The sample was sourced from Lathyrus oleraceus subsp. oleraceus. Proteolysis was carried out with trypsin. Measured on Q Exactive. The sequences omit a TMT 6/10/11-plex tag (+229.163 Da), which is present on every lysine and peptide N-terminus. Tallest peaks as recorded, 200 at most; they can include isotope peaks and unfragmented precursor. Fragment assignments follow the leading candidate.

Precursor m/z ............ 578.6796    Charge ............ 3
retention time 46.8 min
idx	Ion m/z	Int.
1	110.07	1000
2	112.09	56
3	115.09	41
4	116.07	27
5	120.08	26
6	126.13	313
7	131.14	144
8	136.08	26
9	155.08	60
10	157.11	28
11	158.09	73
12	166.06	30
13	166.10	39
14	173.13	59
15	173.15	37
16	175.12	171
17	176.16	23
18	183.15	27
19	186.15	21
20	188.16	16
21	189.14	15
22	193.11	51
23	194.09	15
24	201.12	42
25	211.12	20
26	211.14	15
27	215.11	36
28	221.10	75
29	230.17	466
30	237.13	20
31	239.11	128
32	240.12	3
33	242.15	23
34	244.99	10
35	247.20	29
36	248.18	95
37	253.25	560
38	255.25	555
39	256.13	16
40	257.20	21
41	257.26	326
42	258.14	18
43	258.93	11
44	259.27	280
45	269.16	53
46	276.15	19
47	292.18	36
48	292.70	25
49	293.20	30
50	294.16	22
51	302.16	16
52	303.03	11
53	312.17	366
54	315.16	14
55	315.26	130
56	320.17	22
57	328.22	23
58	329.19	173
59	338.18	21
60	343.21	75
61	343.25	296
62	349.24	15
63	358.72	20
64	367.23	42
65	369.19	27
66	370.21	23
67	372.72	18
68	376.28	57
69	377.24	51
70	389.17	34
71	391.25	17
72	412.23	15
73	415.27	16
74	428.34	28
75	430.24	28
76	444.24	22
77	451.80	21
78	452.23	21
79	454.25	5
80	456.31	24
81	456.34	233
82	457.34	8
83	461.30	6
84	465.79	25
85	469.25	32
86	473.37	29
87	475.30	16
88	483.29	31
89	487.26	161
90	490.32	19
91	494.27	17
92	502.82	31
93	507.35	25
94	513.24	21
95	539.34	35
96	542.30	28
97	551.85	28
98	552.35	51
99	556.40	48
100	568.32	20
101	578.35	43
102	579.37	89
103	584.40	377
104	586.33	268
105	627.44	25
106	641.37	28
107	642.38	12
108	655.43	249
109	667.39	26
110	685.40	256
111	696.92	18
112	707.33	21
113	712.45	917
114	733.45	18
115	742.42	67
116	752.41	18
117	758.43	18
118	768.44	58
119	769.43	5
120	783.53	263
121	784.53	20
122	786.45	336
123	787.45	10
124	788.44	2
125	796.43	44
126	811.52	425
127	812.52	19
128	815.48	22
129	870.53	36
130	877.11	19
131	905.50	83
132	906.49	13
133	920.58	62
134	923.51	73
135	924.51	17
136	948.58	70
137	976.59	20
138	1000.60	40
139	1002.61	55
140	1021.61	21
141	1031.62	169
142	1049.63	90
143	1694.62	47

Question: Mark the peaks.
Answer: 175.12 = y1 +R, 329.19 = y3 +PG, 430.24 = y4 +T, 487.26 = y5 +G, 586.33 = y6 +V, 685.40 = y7 +V, 786.45 = y8 +T, 923.51 = y9 +H, 343.25 = b1 +I, 456.34 = b2 +L, 584.40 = b3 +Q, 655.43 = b4 +A, 712.45 = b5 +G, 811.52 = b6 +V, 948.58 = b7 +H, 1049.63 = b8 +T, 157.11 = y1-H2O, 158.09 = y1-NH3, 215.11 = y2-NH3, 312.17 = y3-NH3, 412.23 = y4-H2O, 469.25 = y5-H2O, 568.32 = y6-H2O, 667.39 = y7-H2O, 768.44 = y8-H2O, 905.50 = y9-H2O, 465.79 = b7-H2O²⁺, 1031.62 = b8-H2O, 315.26 = a1, 428.34 = a2, 556.40 = a3, 627.44 = a4, 783.53 = a6, 920.58 = a7, 155.08 = int PG, 173.13 = int TV-CO, 201.12 = int TV, 211.12 = int HT-CO, 221.10 = int HT-H2O, 237.13 = int VH, 239.11 = int HT, 242.15 = int LQ, 256.13 = int GTP, 258.14 = int VGT, 294.16 = int GVH, 320.17 = int VHT-H2O, 338.18 = int VHT, 370.21 = int LQAG, 110.07 = H immonium, 112.09 = R-NH3 immonium, 230.17 = whole tag, 126.13 = reporter, 131.14 = reporter, 240.12 = int HT isotope, 457.34 = b2 isotope, 769.43 = y8-H2O isotope, 784.53 = a6 isotope, 787.45 = y8 isotope, 812.52 = b6 isotope, 906.49 = y9-H2O isotope, 924.51 = y9 isotope

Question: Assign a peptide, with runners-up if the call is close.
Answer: ILQAGVHTVVGTPGR (confidence 0.99)